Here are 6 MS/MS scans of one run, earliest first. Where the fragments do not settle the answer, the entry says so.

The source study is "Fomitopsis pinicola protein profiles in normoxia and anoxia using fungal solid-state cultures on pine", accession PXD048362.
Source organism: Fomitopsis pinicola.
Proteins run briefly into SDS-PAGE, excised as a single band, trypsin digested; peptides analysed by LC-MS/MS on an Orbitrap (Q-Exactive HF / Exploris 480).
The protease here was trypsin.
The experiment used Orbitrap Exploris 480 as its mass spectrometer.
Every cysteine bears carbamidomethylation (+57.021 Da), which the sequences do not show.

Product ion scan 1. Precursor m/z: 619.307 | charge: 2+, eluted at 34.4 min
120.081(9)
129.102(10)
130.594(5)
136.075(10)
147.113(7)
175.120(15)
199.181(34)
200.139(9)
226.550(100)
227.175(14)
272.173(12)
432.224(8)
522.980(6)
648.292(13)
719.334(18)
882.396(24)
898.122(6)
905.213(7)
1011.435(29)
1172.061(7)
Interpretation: LLEYATDEQR (0.99)
Monoisotopic mass: 1236.5986 Da; Residues whose order the peaks leave open: T6-D7, E8-Q9
Peaks accounted for:
199.181 a(2)
1011.435 y(8)
882.396 y(7)
719.334 y(6)
175.120 y(1)
227.175 b(2)
648.292 y(5)
136.075 imm(Y)
432.224 y(3)

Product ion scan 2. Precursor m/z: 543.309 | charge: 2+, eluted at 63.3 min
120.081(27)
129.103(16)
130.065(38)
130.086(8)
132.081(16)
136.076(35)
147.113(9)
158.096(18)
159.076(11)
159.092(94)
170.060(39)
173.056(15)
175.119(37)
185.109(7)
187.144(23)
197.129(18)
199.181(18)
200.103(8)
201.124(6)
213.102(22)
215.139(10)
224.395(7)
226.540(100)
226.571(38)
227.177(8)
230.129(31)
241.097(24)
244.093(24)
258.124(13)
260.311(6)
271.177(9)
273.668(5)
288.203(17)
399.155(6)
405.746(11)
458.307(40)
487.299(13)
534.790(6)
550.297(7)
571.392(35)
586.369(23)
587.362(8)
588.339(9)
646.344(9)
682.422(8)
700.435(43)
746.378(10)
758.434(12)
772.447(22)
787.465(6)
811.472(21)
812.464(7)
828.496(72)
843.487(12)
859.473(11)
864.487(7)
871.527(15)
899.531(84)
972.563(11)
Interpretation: WAQELGLIR (0.99)
Monoisotopic mass: 1084.6029 Da; Residues whose order the peaks leave open: G6-L7
Peaks accounted for:
159.092 imm(W)
899.531 y(8)
828.496 y(7)
700.435 y(6)
458.307 y(4)
175.119 y(1)
571.392 y(5)
230.129 a(2)
811.472 y(7)-NH3
199.181 internal LI-CO
288.203 y(2)
258.124 b(2)
405.746 y(7)-H2O²⁺
271.177 y(2)-NH3
200.103 internal AQ
227.177 internal LI
682.422 y(6)-H2O
Likely also present: DGAAWVAQLR (2+), giving b(2) 173.056, b(3) 244.093, y(4) 487.299, y(5) 586.369, y(6) 772.447, y(7) 843.487

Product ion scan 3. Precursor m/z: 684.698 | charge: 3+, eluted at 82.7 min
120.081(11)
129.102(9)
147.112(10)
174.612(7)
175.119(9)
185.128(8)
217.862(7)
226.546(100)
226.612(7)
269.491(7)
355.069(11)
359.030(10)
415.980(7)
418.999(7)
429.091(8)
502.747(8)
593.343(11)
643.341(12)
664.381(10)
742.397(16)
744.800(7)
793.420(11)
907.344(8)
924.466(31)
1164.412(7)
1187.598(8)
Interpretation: NKTDAIVVSTVMEAYGVVR (0.90)
Monoisotopic mass: 2051.0721 Da; Residues whose order the peaks leave open: N1-I6, V8-V11, Y15-V18
Peaks accounted for:
924.466 y(8)
742.397 b(7)
643.341 b(6)
793.420 y(7)
593.343 y(5)
664.381 y(6)
175.119 y(1)

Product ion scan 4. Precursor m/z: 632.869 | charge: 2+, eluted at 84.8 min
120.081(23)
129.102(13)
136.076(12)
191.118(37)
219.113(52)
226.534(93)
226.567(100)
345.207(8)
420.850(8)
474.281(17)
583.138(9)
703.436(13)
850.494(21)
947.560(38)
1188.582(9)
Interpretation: AFVPFITQLTK (0.90)
Monoisotopic mass: 1263.7227 Da; Residues whose order the peaks leave open: A1-F2, I6-K11
Peaks accounted for:
219.113 b(2)
947.560 y(8)
191.118 a(2)
120.081 imm(F)
850.494 y(7)
474.281 y(8)²⁺
703.436 y(6)
129.102 y(1)-H2O

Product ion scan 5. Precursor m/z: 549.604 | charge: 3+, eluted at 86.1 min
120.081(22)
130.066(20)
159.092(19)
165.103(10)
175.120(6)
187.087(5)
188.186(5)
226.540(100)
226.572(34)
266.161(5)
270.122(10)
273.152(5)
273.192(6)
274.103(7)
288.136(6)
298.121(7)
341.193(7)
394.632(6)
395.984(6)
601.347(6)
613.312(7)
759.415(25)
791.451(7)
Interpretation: EWTGDWIGTFIGHK (0.60); something else (0.40)
Peaks accounted for:
759.415 y(7)
120.081 imm(F)
159.092 imm(W)
341.193 y(3)
274.103 internal TGD
298.121 b(2)-H2O
601.347 y(5)
288.136 a(2)
266.161 y(2)-H2O

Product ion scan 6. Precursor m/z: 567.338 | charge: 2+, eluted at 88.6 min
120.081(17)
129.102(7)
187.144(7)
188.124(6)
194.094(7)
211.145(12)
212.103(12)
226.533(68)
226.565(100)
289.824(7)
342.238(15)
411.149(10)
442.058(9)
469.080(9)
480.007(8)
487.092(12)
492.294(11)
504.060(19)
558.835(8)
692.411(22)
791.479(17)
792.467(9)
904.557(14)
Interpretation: QTIVSLFLGR (0.90)
Monoisotopic mass: 1132.6604 Da; Residues whose order the peaks leave open: Q1-T2, S5-L6, F7-R10
Peaks accounted for:
692.411 y(6)
791.479 y(7)
120.081 imm(F)
904.557 y(8)
212.103 b(2)-H2O
492.294 y(4)
558.835 precursor-NH3²⁺